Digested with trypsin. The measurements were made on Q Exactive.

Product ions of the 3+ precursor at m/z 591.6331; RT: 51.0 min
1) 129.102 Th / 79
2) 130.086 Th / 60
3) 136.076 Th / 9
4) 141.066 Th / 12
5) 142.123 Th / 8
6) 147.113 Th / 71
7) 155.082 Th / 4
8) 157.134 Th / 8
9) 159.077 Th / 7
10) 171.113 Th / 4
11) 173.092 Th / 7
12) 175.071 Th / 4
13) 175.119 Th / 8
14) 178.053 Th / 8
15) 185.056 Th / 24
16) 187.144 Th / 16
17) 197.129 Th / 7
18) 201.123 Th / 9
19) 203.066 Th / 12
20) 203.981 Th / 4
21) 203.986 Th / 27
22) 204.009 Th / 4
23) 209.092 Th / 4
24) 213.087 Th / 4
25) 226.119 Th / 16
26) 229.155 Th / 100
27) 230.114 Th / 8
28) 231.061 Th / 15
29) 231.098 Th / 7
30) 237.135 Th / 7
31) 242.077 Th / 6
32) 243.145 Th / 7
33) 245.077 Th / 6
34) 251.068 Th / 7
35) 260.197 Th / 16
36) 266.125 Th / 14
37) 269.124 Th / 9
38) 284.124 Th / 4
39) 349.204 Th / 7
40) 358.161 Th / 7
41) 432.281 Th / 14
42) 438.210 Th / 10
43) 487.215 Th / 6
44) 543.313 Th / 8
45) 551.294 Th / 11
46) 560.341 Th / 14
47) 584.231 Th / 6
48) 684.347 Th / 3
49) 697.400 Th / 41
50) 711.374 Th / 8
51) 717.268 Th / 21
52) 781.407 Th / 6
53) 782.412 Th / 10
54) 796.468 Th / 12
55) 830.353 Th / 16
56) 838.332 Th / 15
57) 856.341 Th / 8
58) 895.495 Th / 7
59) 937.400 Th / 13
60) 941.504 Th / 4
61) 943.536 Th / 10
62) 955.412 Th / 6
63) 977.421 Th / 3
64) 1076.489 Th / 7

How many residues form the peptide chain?
It has 15 residues.

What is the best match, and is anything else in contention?
DDNKEDIFVHQTAIK
Reliability: very high

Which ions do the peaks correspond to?
y1-H2O 129.10, y1 147.11, y1-NH3 130.09, y6 697.40, b6 717.27, y2 260.20, b7 830.35, b2 231.06, y5 560.34, y4 432.28, a2 203.07, y7 796.47, int HQTA 438.21, y8 943.54, y5-NH3 543.31, int EDI 358.16, b9 1076.49, y6^2 349.20, b5-H2O 584.23, int DNKE 487.22, b8 977.42

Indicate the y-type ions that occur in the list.
y1, y2, y4, y5, y6, y7 and y8.